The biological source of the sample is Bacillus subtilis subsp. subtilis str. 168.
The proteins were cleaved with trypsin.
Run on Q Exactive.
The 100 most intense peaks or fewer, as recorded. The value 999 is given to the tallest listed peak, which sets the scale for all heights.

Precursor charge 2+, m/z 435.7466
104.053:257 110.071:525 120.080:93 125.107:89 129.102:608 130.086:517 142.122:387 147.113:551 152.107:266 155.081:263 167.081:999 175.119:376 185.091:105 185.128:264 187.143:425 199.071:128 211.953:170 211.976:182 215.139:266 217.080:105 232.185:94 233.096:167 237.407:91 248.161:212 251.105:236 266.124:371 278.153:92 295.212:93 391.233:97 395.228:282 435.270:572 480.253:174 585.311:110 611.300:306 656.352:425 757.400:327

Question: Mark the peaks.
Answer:
147.11 y1
278.15 y2
391.23 y3
585.31 y5
656.35 y6
757.40 y7
215.14 b2
480.25 b5
129.10 y1-H2O
130.09 y1-NH3
187.14 a2
266.12 int AGH
104.05 imm M
110.07 imm H

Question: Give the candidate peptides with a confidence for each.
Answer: LTAGHIMK - confident, 99%

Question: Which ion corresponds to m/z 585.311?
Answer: m/z 585.311 is due to y5, that is, the last 5 residues (GHIMK), charge 1+.

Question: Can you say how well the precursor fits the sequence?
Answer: The deviation from the calculated m/z of 435.7469 is -0.8 ppm.

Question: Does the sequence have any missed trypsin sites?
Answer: No, none.